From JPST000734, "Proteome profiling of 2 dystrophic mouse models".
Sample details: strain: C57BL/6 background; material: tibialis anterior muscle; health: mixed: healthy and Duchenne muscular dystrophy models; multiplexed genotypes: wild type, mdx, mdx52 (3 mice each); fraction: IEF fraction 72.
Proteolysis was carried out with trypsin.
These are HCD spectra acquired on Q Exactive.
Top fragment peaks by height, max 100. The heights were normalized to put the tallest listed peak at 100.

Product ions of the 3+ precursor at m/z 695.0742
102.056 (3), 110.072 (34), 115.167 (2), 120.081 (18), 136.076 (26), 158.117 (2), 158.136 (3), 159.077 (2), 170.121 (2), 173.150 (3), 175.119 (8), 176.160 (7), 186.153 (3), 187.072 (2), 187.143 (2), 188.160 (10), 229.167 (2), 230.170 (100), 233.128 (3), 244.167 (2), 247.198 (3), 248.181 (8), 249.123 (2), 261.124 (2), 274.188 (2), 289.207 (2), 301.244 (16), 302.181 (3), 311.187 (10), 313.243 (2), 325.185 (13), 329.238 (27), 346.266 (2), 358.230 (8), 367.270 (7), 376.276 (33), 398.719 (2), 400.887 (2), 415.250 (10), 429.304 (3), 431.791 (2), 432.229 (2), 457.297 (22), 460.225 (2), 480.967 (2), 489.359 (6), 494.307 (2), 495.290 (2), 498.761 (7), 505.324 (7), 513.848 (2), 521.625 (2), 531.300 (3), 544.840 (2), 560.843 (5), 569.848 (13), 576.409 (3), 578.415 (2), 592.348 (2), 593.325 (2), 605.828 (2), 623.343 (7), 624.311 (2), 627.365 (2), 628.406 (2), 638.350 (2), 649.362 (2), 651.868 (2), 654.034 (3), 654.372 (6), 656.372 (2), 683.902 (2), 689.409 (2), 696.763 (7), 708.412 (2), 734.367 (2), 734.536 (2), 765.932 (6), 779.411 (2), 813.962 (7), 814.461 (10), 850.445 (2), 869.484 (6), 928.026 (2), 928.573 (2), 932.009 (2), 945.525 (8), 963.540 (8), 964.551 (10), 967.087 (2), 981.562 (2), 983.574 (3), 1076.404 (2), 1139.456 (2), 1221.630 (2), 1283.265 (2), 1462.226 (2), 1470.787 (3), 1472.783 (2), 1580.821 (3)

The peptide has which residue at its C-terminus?
K, lysine.

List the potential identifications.
1) [+229.1629]-VQPYLDEFQ[+0.9840]K[+229.1629]K[+229.1629], probability 99%

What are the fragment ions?
y1 376.276; y2++ 367.270; y3++ 431.791; y4++ 505.324; y5++ 569.848; y6++ 627.365; y7++ 683.902; y9++ 813.962; b1 329.238; b2 457.297; b6 945.525; b8 1221.630; y5-H2O++ 560.843; y10-NH3++ 869.484; a1 301.244; a2 429.304; imm(E) 102.056; imm(F) 120.081; imm(Y) 136.076; tag ion 230.170; y9++ isotope 814.461